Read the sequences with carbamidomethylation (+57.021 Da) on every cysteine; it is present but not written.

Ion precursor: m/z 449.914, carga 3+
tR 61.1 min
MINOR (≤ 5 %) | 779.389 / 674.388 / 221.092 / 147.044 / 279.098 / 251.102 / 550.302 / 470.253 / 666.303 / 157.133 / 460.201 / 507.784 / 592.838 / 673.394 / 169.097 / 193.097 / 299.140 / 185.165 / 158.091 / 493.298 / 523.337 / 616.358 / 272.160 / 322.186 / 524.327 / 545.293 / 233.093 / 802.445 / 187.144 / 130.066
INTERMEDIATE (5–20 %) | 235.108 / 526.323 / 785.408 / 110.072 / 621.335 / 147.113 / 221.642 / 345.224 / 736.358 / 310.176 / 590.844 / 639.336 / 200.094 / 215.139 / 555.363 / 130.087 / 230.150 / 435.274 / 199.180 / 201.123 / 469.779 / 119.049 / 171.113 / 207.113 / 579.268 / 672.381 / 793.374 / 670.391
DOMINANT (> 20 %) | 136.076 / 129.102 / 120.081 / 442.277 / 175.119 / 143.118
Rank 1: YGITKDDLPAVR
Est. probability: 0.99
Alternative assignments: nothing close
Modifications: none | Formula: C60H98N16O19 | Matched intensity: 39% | Cleavages seen: 9 of 11 | Protein match: Peptidase S1 domain-containing protein (GEV33_011438, A0A8J6LFW3) | Protein positions: 97-108 | Precursor neutral mass: 1346.720 Da
Identified fragments:
136.076	imm Y
442.277	y(4)
175.119	y(1)
785.408	y(7)
221.642	y(4)(2+)
345.224	y(3)
555.363	y(5)
793.374	b(7)
670.391	y(6)
221.092	b(2)
460.201	int(TKDD)
507.784	y(9)(2+)
592.838	y(11)(2+)
193.097	a(2)
158.091	y(1)-NH3
272.160	int(GIT)

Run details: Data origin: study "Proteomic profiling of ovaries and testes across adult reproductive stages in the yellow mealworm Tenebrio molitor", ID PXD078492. Species sampled: Tenebrio molitor. Conditions of this sample: material: ovary; time: 1 days post-eclosion. Cleaved with trypsin. MS instrument: Q Exactive HF | fragmentation: HCD.